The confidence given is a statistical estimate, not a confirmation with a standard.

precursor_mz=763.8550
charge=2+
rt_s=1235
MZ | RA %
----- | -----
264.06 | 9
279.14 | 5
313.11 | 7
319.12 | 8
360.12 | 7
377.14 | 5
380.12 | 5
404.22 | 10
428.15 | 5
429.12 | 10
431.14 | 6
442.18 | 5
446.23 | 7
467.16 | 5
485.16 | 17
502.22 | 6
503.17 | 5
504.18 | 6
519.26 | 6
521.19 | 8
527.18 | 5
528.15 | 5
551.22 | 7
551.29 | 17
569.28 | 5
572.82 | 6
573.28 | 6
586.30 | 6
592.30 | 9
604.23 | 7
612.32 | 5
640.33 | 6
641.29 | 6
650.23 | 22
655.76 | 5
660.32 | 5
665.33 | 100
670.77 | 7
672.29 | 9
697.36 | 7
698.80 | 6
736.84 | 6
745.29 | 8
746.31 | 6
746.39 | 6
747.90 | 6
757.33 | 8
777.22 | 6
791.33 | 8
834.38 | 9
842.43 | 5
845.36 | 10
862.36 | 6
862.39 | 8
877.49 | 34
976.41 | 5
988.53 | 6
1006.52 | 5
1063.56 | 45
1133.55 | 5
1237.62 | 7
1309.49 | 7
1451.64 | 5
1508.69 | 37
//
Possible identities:
1. SDSSSGELVNFTQR [99%]
Formula: C62H99N19O26
Calculated monoisotopic mass: 1525.7009 Da
Error: -3.5 ppm
Explained intensity: 49%
Measured neutral mass: 1525.695 Da
Order not fixed by the main ion series: S1-S3, L8-V9, T12-R14
Peak labels:
319.12 → int(SSSG)
377.14 → b(4)+
404.22 → y(3)+
503.17 → b(6)-H2O+
521.19 → b(6)+
551.29 → y(4)+
650.23 → b(7)+
665.33 → y(5)+
745.29 → b(8)-H2O+
746.39 → y(6)-H2O+
834.38 → a(9)+
862.39 → b(9)+
877.49 → y(7)+
976.41 → b(10)+
988.53 → y(8)-H2O+
1006.52 → y(8)+
1063.56 → y(9)+
1133.55 → y(10)-NH3+
1237.62 → y(11)+

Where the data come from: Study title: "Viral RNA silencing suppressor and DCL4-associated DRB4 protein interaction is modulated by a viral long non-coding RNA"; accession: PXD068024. The sample was sourced from Nicotiana benthamiana. Recorded for this sample: material: leaf; treatment: TurboID-EYFP-p14 (bait); extract: streptavidin enrichment of biotinylated proteins; dose: 200 µM biotin; time: 40 h post-infiltration plus 6 h biotin; method: timsTOF Pro 2, DDA. Proteins were cut into peptides with trypsin.